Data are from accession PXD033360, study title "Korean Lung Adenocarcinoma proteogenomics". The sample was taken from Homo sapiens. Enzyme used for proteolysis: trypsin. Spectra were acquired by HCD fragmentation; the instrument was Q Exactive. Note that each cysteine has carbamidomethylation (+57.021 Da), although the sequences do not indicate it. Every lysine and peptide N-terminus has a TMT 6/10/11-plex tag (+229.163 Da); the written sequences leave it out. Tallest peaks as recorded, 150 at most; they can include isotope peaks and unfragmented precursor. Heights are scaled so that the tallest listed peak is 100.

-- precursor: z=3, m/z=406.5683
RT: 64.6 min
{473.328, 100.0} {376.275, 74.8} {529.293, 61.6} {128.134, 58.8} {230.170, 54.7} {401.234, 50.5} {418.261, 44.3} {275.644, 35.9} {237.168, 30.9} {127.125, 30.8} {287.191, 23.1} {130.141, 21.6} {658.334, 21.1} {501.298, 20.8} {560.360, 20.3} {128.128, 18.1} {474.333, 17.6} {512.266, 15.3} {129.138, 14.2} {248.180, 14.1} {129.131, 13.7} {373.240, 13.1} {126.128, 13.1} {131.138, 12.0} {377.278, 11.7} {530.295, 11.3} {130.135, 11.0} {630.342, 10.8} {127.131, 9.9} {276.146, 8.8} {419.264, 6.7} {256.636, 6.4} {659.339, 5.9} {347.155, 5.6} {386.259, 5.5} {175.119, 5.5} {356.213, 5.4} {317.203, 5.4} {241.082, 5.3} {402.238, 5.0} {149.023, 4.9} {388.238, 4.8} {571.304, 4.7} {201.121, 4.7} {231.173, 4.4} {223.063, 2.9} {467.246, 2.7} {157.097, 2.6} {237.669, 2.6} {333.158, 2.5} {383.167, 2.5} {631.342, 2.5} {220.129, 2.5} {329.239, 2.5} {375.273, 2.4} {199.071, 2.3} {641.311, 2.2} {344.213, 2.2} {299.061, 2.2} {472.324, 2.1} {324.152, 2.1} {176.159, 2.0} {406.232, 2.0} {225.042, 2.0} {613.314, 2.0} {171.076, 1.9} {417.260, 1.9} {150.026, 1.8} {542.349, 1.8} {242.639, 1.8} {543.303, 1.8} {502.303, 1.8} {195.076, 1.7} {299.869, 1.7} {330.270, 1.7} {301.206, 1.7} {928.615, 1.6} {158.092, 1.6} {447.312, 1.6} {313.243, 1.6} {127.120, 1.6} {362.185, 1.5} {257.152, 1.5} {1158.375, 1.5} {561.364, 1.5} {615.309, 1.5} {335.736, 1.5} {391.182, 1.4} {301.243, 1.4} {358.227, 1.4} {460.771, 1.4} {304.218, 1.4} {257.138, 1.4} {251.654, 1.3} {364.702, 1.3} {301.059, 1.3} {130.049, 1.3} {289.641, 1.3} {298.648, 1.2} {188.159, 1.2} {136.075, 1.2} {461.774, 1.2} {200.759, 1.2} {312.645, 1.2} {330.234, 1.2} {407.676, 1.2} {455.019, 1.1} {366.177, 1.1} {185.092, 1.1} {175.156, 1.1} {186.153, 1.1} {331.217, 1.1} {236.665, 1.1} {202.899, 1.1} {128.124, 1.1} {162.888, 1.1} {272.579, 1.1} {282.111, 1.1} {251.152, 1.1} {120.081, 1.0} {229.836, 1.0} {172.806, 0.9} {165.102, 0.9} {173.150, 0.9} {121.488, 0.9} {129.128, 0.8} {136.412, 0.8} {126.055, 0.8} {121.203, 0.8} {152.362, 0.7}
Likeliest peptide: GNQESPK
Match confidence: 0.99
Formula: C46[13C]8H90N12[15N]2O17
Mass error: +1.1 ppm
Intensity explained: 73%
Backbone bonds with an ion: 6 of 6
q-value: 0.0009
Source protein: Fibronectin (FN1, P02751)
Protein positions: 1071-1077
Taxon: Homo sapiens
Order not fixed by the main ion series: none
Fragment annotation:
  126.128 tag reporter
  127.120 tag reporter
  127.125 tag reporter
  127.131 tag reporter
  128.124 tag reporter
  128.128 tag reporter
  128.134 tag reporter
  129.128 tag reporter
  129.131 tag reporter
  129.138 tag reporter
  130.135 tag reporter
  130.141 tag reporter
  131.138 tag reporter
  157.097 internal SP-CO
  185.092 internal SP
  230.170 intact tag
  231.173 intact tag iso1
  237.168 y2^2+
  237.669 y2^2+ iso1
  287.191 b1
  373.240 a2
  376.275 y1
  377.278 y1 iso1
  401.234 b2
  402.238 b2 iso1
  473.328 y2
  474.333 y2 iso1
  501.298 a3
  502.303 a3 iso1
  512.266 b3-NH3
  529.293 b3
  530.295 b3 iso1
  542.349 y3-H2O
  560.360 y3
  561.364 y3 iso1
  630.342 a4
  631.342 a4 iso1
  641.311 b4-NH3
  658.334 b4
  659.339 b4 iso1